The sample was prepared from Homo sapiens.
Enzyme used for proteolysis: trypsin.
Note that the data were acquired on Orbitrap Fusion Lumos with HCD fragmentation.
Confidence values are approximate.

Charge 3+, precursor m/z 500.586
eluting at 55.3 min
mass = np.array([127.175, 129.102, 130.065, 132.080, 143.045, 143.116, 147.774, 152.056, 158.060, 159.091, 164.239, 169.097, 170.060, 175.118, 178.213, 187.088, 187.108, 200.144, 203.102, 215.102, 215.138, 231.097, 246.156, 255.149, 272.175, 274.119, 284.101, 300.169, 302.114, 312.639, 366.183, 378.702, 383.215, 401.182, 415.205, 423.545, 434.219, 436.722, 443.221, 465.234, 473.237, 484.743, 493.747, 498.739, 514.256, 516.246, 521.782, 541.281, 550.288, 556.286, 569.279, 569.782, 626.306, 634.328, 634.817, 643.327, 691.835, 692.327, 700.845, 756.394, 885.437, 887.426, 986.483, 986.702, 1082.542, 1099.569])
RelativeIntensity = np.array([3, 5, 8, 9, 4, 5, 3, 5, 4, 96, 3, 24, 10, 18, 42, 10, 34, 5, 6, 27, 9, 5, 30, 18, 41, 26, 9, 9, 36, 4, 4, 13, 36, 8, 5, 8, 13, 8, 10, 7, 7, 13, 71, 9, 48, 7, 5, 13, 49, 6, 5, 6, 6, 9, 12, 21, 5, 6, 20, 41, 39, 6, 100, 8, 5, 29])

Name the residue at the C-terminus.
That is arginine (R).

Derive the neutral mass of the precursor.
It is 1498.736 Da, since (m/z − 1.00728) × 3 gives that value.

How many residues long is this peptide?
It has 11 residues.

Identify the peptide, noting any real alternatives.
VDWLTEK[GG]MHAR
Posterior probability: 0.99
Also possible: -

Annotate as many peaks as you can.
159.091: imm(W)
175.118: y1+
187.108: a2+
203.102: int. TE-CO
215.102: b2+
215.138: int. LT
231.097: int. TE
246.156: y2+
272.175: int. WL-CO
274.119: int. DW-CO
300.169: int. WL
302.114: int. DW
366.183: y3-NH3+
378.702: y5++
383.215: y3+
401.182: b3+
434.219: y6-H2O++
443.221: y6++
473.237: int. TEK[GG]
484.743: b7-H2O++
493.747: b7++
516.246: int. DWLT
541.281: y8-H2O++
550.288: y8++
634.328: y9-H2O++
634.817: y9-NH3++
643.327: y9++
691.835: y10-H2O++
692.327: y10-NH3++
700.845: y10++
756.394: y5+
885.437: y6+
986.483: b7+
1082.542: y8-NH3+
1099.569: y8+

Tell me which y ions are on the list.
y1, y2, y3, y5, y6, y8, y9 and y10.

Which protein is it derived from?
Eukaryotic initiation factor 4A-I (EIF4A1, P60842), residues 285 to 295; the same sequence is also encoded elsewhere (other genes: 1).